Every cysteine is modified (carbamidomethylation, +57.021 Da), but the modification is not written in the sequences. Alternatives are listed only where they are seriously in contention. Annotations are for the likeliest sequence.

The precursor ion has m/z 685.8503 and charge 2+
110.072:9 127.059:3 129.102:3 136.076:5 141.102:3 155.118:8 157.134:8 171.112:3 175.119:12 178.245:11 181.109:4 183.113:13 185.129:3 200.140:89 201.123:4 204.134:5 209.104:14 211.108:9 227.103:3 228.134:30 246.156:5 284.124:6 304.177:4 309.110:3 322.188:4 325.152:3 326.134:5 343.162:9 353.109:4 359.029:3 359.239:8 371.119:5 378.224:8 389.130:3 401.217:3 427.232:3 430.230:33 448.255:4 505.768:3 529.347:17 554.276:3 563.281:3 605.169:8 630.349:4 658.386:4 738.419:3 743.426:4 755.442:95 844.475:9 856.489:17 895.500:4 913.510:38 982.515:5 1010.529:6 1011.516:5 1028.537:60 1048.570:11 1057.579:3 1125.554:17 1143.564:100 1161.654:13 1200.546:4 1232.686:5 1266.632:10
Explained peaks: {"1143.564": "y11", "755.442": "y7", "200.140": "a2", "1028.537": "y10", "913.510": "y9", "228.134": "b2", "529.347": "y5", "856.489": "y8", "175.119": "y1", "211.108": "b2-NH3", "343.162": "b3", "378.224": "y7++", "359.239": "y3", "284.124": "int PEG", "1010.529": "y10-H2O", "326.134": "b3-NH3", "246.156": "y2", "1011.516": "y10-NH3", "448.255": "y9-H2O++", "658.386": "y6", "895.500": "y9-H2O", "227.103": "int PE", "563.281": "y11-H2O++", "389.130": "int DDGT", "738.419": "y7-NH3", "171.112": "int GL", "505.768": "y10-H2O++", "325.152": "b3-H2O"}
Possible peptides:
1) NLDDGTPEGLLAR (confident)
Mods: none; Formula: C57H95N17O22; Monoisotopic mass: 1369.6838 Da; Precursor mass error: +1.7 ppm; Measured neutral mass: 1369.686 Da; Residues the ladder does not order: N1-L2, G9-L10
Likely interfering peptide: ALQNVTLSIPEGK, 2+, precursor 685.39. Ions: b2 185.129, y2 204.134, b4 427.232, y4 430.230, y6 630.349, y7 743.426, y8 844.475

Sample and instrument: This one is from Moorella thermoacetica ATCC 39073. Protease for the digest: trypsin. The measurements used Orbitrap Fusion Lumos as the mass spectrometer and HCD for fragmentation.